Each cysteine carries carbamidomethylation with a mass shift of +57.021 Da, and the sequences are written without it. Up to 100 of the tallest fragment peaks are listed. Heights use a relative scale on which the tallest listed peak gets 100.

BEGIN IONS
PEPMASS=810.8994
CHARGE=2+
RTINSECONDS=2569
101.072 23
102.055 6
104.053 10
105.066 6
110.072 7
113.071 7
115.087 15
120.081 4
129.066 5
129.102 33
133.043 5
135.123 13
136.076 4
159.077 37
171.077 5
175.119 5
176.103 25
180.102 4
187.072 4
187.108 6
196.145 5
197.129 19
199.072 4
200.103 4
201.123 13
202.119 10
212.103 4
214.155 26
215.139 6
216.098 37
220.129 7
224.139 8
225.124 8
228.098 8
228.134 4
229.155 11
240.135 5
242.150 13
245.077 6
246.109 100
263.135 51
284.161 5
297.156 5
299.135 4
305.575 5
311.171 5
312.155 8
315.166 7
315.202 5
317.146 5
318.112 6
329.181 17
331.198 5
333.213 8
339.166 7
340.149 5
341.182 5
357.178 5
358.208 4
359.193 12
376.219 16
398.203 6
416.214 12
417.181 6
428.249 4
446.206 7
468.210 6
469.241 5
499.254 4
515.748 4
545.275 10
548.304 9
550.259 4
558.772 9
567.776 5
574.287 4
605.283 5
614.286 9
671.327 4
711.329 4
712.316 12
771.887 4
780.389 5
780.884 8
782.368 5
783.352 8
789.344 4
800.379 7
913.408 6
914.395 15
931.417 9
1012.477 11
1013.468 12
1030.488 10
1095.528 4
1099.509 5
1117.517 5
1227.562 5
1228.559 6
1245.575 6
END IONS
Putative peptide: QLDEKDAMVSQLSR[Deamidated]
Reliability: high
Could also be: none
Molecular formula: C66H113N19O26S; Precursor mass error: +1.1 ppm; Intensity explained: 65%; Taxon: Mus musculus
Interpreted peaks: 101.072 = a1; 102.055 = E immonium; 104.053 = M immonium; 159.077 = y1-NH3; 176.103 = y1; 187.072 = internal-DA; 187.108 = internal-VS; 201.123 = internal-LS; 214.155 = a2; 216.098 = internal-SQ; 224.139 = b2-H2O; 225.124 = b2-NH3; 242.150 = b2; 245.077 = internal-DE; 246.109 = y2-NH3; 263.135 = y2; 315.166 = internal-KDA; 318.112 = internal-DAM; 329.181 = a3; 339.166 = b3-H2O; 340.149 = b3-NH3; 357.178 = b3; 358.208 = y3-H2O; 359.193 = y3-NH3; 376.219 = y3; 416.214 = internal-SQLS; 417.181 = internal-DAMV; 428.249 = internal-VSQL; 446.206 = internal-KDAM; 468.210 = b4-H2O; 515.748 = b9++; 550.259 = b10-H2O++; 574.287 = y5-NH3; 614.286 = b11-H2O++; 671.327 = b12-NH3++; 711.329 = b6-H2O; 712.316 = b6-NH3; 782.368 = b7-H2O; 783.352 = b7-NH3; 800.379 = b7; 913.408 = b8-H2O; 914.395 = b8-NH3; 931.417 = b8; 1012.477 = b9-H2O; 1013.468 = b9-NH3; 1030.488 = b9; 1099.509 = b10-H2O; 1117.517 = b10; 1227.562 = b11-H2O; 1228.559 = b11-NH3; 1245.575 = b11

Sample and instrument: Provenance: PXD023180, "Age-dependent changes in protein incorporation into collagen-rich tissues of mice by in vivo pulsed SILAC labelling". The sample under study is from Mus musculus. Sample conditions: treatment: pulsed SILAC heavy lysine diet. Proteins were digested with trypsin. Fragmentation used: HCD.